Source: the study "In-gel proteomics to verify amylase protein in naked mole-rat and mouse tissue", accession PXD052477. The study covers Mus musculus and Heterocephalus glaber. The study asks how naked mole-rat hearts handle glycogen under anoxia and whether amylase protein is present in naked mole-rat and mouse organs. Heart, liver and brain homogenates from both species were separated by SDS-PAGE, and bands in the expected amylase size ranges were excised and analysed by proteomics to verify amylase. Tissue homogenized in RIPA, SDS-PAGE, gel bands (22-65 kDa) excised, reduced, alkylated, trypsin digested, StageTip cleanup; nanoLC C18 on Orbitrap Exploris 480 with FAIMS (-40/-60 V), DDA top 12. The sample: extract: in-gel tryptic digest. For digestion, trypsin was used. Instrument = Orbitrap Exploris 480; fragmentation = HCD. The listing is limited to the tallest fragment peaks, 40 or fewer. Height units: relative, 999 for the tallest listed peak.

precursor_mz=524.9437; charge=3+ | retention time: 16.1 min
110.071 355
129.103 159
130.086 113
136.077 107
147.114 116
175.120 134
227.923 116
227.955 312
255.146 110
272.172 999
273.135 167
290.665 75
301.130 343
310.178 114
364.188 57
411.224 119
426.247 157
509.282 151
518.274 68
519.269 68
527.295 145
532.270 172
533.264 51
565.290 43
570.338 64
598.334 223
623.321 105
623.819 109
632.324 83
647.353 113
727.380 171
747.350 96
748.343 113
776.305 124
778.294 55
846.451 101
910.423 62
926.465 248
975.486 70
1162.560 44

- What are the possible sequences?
  RTPATAEAQHVTYK (confident)

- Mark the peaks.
  110.071: imm(H), 926.465: b9+, 598.334: b6+, 532.270: b10++, 727.380: b7+, 129.103: y1-H2O+, 426.247: b4+, 509.282: b5-H2O+, 527.295: b5+, 411.224: y3+, 147.114: y1+, 310.178: y2+, 130.086: y1-NH3+, 647.353: y5+, 255.146: b5-H2O++, 623.819: b12-NH3++, 136.077: imm(Y), 623.321: b12-H2O++, 846.451: y7+, 632.324: b12++, 290.665: b6-H2O++, 975.486: y8+, 519.269: prec-NH3+++, 570.338: a6+, 364.188: b7++, 565.290: y10-H2O++